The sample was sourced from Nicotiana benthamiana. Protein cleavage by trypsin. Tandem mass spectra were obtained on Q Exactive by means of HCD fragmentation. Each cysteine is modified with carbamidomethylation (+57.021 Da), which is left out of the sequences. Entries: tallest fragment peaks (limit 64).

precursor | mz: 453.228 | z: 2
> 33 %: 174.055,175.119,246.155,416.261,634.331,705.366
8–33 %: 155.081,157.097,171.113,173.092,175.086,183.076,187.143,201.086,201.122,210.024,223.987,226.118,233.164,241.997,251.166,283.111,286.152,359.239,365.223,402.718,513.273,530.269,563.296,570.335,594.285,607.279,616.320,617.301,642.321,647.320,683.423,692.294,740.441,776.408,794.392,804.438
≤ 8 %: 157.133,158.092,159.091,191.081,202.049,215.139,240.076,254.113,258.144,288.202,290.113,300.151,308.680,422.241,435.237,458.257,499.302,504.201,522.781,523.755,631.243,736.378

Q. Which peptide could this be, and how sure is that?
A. EAAW[+31.9898]GLAR
P(correct): 0.90
Other contenders: none

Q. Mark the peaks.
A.
416.261	y4
705.366	y6
634.331	y5
175.119	y1
246.155	y2
173.092	a2
359.239	y3
617.301	y5-NH3
183.076	b2-H2O
201.086	b2
171.113	GL internal
776.408	y7
254.113	b3-H2O
158.092	y1-NH3
290.113	AW[+31.9898] internal
159.091	immonium W

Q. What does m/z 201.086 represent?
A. m/z 201.086, ion b2, the first 2 residues (EA), charge 1+.

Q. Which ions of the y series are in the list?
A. y1, y2, y3, y4, y5, y6 and y7.